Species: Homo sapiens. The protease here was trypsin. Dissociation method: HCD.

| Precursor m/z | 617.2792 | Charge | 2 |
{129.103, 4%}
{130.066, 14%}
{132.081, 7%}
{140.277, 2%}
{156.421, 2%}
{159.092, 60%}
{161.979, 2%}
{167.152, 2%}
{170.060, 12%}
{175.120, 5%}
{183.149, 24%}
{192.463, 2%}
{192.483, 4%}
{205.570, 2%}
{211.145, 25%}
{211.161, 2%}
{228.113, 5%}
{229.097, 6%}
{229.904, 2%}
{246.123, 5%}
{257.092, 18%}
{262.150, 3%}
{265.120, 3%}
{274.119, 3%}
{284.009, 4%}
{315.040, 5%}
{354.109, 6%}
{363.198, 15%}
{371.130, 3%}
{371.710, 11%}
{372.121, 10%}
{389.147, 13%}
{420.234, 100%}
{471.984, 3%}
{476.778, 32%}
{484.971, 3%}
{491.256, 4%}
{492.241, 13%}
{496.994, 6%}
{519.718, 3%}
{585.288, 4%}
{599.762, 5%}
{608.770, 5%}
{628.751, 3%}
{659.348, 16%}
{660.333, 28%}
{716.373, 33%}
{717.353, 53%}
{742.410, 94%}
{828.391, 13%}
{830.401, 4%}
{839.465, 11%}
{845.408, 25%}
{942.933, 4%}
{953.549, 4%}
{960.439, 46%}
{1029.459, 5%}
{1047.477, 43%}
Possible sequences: {"WSDQGPAQ[Deamidated]TSR": "98%"}
Modifications: deamidation on Q8 | Error: +1.4 ppm | Backbone bonds with an ion: 9 of 10 | Protein match: 182 kDa tankyrase-1-binding protein (TNKS1BP1, Q9C0C2) | Location: 1532-1542 | Organism: Homo sapiens | Observed mass: 1232.544 Da
Assignments: 159.092 (W immonium), 175.120 (y1), 246.123 (a2), 262.150 (y2), 274.119 (b2), 363.198 (y3), 371.130 (b3-H2O), 389.147 (b3), 492.241 (y4), 608.770 (p-NH3++), 660.333 (y6), 717.353 (y7), 828.391 (y8-NH3), 845.408 (y8), 960.439 (y9), 1029.459 (y10-H2O), 1047.477 (y10)